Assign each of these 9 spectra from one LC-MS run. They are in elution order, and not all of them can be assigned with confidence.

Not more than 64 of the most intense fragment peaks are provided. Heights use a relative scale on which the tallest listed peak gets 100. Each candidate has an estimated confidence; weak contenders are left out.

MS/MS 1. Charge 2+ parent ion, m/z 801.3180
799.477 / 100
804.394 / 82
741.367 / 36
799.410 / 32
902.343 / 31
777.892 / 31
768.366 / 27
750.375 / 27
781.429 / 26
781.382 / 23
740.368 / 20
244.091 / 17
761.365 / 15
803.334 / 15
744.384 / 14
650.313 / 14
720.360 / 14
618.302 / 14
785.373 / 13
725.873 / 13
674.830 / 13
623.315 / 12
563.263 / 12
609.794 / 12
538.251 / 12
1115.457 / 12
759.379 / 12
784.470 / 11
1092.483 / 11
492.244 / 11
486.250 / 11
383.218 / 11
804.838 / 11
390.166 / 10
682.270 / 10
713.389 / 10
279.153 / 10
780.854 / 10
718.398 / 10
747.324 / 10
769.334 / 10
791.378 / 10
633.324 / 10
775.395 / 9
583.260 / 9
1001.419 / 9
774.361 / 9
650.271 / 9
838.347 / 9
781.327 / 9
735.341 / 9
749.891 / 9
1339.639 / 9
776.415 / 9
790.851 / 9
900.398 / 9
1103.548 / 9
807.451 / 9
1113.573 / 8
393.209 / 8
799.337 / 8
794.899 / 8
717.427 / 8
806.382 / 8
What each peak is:
- 244.091: b2
- 583.260: y4
- 682.270: b6-18
- 781.327: y6-64
- 838.347: y7-64
- 902.343: y7
- 1001.419: y8
- 1115.457: y9
Putative IDs: {"NENENVGDM(+15.99)FM(+15.99)NR": "fairly confident, 90%"}

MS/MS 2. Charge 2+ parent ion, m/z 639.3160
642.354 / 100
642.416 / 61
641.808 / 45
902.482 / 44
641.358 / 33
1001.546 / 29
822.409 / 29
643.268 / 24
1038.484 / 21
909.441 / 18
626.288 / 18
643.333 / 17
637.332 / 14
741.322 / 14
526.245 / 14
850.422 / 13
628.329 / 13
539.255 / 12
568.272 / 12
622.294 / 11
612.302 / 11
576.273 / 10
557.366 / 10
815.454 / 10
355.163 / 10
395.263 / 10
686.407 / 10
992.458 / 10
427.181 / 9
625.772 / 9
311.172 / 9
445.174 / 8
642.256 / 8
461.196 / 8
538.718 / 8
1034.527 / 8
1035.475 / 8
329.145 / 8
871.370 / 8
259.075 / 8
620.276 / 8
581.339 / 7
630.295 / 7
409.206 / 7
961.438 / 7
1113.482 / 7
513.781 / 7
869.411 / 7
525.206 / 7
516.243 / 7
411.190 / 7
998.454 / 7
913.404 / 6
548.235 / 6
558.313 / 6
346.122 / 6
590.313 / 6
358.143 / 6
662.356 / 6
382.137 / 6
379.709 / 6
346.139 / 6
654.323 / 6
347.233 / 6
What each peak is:
- 259.075: b2-18
- 347.233: y3
- 358.143: b3-18
- 445.174: b4-18
- 557.366: y5
- 686.407: y6
- 815.454: y7
- 902.482: y8
- 913.404: b8-18
- 1001.546: y9
Putative IDs: {"EM(+15.99)VSEEPLTVK": "confident, 99%"}

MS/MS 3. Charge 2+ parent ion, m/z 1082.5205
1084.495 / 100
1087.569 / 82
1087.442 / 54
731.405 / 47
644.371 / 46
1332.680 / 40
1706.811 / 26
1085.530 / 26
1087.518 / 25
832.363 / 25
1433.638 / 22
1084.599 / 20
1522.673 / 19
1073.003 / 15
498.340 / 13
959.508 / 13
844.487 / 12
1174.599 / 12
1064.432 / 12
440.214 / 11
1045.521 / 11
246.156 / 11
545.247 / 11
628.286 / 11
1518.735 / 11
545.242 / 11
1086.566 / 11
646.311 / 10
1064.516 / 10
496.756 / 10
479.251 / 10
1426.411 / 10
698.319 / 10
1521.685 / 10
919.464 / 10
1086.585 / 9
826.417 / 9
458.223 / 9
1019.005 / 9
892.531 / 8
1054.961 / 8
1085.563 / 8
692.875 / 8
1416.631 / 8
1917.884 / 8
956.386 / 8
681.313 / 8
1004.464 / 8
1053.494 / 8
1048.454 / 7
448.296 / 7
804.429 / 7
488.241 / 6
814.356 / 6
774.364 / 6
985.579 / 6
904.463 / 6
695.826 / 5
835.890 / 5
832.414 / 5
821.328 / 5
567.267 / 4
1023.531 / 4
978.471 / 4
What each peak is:
- 246.156: y2
- 440.214: b5-18
- 458.223: b5
- 545.247: b6
- 628.286: b7-18
- 644.371: y6
- 646.311: b7
- 731.405: y7
- 814.356: b9-18
- 832.363: b9
- 844.487: y8
- 959.508: y9
- 1174.599: y11
- 1332.680: y13
- 1416.631: b15-17
- 1433.638: b15
- 1518.735: y15
- 1706.811: y17
Putative IDs: {"AGETVSTADGTTNDISPTTVAR": "fairly confident, 90%"}

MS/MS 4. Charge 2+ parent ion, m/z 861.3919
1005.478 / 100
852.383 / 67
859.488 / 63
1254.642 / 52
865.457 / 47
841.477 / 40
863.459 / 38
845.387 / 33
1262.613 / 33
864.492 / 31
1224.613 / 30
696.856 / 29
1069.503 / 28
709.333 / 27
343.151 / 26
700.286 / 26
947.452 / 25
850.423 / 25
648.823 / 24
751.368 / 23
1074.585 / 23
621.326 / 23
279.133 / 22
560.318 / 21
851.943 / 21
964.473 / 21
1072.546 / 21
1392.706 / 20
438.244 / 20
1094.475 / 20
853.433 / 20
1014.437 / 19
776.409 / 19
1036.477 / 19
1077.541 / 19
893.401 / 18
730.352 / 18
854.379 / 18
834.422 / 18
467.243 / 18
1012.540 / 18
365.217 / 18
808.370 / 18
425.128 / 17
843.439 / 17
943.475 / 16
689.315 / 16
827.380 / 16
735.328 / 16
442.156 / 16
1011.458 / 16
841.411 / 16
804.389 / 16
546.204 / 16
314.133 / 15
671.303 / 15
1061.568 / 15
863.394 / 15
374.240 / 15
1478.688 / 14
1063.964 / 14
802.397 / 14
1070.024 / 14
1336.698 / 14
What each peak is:
- 374.240: y3
- 442.156: b4-18
- 560.318: y4
- 852.383: precursor-18^2
- 1005.478: y8
- 1262.613: y11
- 1478.688: y13
Putative IDs: {"QDSESGIGSWDWNLK": "fairly confident, 90%"}

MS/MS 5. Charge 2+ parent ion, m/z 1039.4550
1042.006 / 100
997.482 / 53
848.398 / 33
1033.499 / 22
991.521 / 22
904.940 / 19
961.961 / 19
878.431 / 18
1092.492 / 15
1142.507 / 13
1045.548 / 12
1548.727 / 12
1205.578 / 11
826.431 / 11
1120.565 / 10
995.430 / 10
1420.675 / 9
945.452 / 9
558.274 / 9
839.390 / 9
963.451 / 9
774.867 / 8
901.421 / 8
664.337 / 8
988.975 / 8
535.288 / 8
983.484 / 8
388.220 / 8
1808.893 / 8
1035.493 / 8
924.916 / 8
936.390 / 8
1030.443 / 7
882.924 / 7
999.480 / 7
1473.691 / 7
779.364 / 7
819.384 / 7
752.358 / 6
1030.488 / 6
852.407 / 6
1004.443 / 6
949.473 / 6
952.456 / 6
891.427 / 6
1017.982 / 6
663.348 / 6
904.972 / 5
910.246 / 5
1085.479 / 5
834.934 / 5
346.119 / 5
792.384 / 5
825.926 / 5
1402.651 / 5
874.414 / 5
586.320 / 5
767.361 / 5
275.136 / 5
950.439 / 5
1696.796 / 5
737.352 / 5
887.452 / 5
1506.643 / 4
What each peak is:
- 558.274: y4
- 737.352: y13^2
- 752.358: y6
- 924.916: y16^2
- 995.430: y9
- 1030.443: precursor-18^2
- 1142.507: y10
- 1402.651: y12
- 1473.691: y13
Putative IDs: {"DNPDYAFLFGGEGHGYYR": "fairly confident, 90%"}

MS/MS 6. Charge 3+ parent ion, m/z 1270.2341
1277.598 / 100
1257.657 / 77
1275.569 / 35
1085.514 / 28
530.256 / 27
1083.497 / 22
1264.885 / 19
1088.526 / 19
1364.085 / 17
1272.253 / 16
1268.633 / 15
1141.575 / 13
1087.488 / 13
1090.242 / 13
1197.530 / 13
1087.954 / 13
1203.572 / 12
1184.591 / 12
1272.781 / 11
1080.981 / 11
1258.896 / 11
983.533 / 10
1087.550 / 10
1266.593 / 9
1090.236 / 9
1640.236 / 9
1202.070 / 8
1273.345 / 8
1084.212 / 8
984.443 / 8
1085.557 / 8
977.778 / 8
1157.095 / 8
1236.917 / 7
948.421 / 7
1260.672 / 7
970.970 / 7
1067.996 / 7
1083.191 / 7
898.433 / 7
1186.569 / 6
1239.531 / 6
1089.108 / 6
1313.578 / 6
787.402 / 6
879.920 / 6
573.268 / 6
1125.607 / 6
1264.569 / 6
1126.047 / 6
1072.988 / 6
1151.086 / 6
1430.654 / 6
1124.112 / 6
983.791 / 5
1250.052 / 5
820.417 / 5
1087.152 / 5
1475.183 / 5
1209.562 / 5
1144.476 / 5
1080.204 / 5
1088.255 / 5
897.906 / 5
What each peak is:
- 530.256: y6
- 573.268: b5
- 787.402: y9
- 879.920: y19^2
- 898.433: y10-17
- 948.421: b8
- 1087.488: y23-17^2
- 1184.591: y13
- 1264.569: precursor-17^3
Putative IDs: {"ATDWVFNNPNASVSDMDVSSSNSAQTPAQSGLPDGGGK": "tentative, 60%", "anything else": "tentative, 40%"}

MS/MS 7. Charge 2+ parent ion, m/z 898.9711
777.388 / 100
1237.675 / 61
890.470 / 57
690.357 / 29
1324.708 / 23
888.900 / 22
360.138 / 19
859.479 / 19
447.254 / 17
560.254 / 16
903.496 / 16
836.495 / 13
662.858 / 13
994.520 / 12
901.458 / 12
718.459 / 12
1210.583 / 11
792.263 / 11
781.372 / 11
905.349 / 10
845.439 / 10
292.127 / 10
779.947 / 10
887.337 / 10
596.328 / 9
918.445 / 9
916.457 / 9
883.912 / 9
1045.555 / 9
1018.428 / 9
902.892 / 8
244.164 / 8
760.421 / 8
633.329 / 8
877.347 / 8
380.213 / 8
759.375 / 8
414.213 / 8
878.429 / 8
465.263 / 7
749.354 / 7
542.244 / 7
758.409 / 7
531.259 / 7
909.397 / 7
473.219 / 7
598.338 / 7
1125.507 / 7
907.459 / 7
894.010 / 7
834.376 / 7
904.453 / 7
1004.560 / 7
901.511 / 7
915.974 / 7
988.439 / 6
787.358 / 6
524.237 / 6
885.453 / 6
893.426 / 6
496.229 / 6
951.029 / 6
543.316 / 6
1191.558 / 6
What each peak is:
- 244.164: y2
- 360.138: b3
- 473.219: b4
- 542.244: b5-18
- 543.316: y5
- 560.254: b5
- 662.858: y12^2
- 1237.675: y11
- 1324.708: y12
Putative IDs: {"TEELSPEQVIQAIDPK": "fairly confident, 90%"}

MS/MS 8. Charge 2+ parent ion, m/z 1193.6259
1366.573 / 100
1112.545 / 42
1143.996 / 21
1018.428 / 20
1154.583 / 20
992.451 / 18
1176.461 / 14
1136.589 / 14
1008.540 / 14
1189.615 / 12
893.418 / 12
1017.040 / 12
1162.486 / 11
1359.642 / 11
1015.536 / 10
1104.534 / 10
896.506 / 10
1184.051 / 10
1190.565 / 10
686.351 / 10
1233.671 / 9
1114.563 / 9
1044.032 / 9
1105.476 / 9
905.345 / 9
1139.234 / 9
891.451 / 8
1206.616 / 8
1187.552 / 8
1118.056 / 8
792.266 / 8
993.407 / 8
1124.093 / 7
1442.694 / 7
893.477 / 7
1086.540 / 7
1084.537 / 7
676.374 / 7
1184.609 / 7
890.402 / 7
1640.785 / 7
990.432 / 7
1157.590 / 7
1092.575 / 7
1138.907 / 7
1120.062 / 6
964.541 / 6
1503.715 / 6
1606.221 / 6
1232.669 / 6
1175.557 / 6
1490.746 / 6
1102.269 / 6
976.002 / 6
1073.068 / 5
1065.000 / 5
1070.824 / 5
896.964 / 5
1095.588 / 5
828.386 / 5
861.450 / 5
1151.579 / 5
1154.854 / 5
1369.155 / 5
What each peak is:
- 676.374: y6
- 896.506: b9
- 1044.032: y20^2
- 1136.589: b11-18
- 1154.583: b11
- 1184.609: precursor-18^2
- 1232.669: y12
- 1490.746: y14
Putative IDs: {"VLSPAESIVEEPATSLSPFSVAR": "tentative, 60%", "anything else": "tentative, 40%"}

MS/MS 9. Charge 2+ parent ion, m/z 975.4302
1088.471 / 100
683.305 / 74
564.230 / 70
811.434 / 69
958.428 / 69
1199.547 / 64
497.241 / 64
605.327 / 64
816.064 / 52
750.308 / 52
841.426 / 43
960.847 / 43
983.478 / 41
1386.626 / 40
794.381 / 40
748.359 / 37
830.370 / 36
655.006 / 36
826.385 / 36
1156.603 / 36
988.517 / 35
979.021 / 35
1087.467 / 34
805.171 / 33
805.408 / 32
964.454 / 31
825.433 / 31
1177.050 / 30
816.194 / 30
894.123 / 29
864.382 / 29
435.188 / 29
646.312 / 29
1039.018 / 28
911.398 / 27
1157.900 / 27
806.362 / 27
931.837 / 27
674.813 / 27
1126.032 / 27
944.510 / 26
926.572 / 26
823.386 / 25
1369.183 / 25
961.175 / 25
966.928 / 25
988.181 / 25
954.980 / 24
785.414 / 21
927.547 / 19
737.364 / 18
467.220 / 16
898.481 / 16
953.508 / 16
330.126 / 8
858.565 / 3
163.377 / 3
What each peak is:
- 330.126: b3
- 467.220: y3
- 564.230: b5
- 683.305: y5
- 750.308: b6
- 830.370: y6
- 958.428: y7
- 966.928: precursor-17^2
- 1087.467: y8
- 1386.626: y10
Putative IDs: {"AEEYAWLEQFSEEYR": "confident, 99%"}

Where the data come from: The origin of the sample is Arabidopsis thaliana. GS-tagged KNL2 was affinity-purified on IgG magnetic beads from PSB-D cell extracts, separated by SDS-PAGE, and the gel lanes were sliced and digested in-gel with trypsin. Peptides were run on a C18 nanoLC coupled to a maXis plus UHR-QTOF with DDA and CID. Conditions of this sample: extract: IgG bead affinity purification, in-gel tryptic digest. Digestion protease: trypsin. The measurements were made on maXis.